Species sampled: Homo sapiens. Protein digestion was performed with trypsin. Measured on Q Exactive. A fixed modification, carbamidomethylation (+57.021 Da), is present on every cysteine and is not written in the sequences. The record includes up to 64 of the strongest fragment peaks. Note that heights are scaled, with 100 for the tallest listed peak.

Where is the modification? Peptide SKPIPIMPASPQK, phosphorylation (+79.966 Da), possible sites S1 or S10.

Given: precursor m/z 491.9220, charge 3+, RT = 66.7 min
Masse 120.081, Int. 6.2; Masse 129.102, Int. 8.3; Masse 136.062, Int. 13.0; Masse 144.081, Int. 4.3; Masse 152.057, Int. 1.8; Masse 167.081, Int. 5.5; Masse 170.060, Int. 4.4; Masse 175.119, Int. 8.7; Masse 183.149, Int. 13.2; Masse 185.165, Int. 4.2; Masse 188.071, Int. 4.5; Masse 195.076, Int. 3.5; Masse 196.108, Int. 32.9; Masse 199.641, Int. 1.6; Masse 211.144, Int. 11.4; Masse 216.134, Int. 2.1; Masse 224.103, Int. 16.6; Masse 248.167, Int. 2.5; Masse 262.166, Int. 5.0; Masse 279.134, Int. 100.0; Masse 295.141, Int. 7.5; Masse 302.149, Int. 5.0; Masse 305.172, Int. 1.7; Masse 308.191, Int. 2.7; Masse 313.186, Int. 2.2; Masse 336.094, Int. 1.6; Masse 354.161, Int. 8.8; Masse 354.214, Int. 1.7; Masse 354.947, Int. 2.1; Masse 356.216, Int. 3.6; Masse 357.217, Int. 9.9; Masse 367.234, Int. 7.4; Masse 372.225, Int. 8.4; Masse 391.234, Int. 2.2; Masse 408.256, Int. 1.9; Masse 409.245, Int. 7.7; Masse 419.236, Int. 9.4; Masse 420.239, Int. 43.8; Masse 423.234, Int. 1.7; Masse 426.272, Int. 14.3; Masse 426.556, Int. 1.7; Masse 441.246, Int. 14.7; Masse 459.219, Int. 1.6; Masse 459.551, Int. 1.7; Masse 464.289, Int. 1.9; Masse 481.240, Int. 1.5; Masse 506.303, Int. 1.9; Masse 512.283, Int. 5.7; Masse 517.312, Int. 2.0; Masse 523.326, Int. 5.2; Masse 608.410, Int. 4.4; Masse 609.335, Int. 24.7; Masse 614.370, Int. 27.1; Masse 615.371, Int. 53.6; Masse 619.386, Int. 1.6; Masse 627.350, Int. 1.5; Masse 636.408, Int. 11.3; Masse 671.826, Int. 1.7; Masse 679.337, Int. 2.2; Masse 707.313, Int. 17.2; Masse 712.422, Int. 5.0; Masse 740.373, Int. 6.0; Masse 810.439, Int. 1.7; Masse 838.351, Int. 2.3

With the modification at S10, the peptide reads SKPIPIMPAS[Phospho]PQK. Modification at S10 explains b4 at 426.272, b6 at 636.408 and y6 at 707.313; modification at S1 does not.

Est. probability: 99%
Assignments: y1-18 at 129.102, b2 at 216.134, b5(2+) at 262.166, y6-98(2+) at 305.172, b3 at 313.186, int. PAS[Phospho] at 336.094, y6(2+) at 354.161, y3-18 at 354.214, y3 at 372.225, b4-18 at 408.256, b4-17 at 409.245, b4 at 426.272, y4-98 at 441.246, b5-17 at 506.303, y5-98 at 512.283, b5 at 523.326, a6 at 608.410, y6-98 at 609.335, b6-17 at 619.386, b6 at 636.408, y6 at 707.313, y7-98 at 740.373, y7 at 838.351